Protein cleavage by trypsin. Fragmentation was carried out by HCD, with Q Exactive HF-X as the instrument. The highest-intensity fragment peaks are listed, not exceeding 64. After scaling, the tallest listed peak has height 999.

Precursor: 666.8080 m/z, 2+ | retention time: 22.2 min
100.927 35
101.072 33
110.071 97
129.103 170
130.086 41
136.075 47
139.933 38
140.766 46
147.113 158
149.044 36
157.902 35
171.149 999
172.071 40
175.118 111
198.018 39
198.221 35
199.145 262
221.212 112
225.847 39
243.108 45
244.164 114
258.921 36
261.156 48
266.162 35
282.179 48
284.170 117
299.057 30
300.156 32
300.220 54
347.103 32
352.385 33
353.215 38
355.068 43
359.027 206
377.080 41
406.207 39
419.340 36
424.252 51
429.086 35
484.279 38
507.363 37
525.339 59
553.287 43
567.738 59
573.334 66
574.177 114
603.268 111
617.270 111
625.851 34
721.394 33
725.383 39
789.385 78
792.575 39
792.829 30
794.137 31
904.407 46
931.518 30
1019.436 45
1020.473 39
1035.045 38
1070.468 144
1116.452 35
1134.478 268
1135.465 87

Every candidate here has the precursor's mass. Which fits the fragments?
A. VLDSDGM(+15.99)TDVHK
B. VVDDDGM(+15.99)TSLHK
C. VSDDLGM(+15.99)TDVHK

B. How many b and y ions match? 3 for A, 10 for B and 3 for C.

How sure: firm, 99%
Matched peaks:
Imm-H 110.071
y(1)-18 129.103
y(1)-17 130.086
y(1) 147.113
a(2) 171.149
b(2) 199.145
y(2)-18 266.162
y(2) 284.170
y(4) 484.279
y(10)^2 567.738
y(11)^2 617.270
y(7) 789.385
y(8) 904.407
y(9) 1019.436
y(10)-64 1070.468
y(10)-18 1116.452
y(10) 1134.478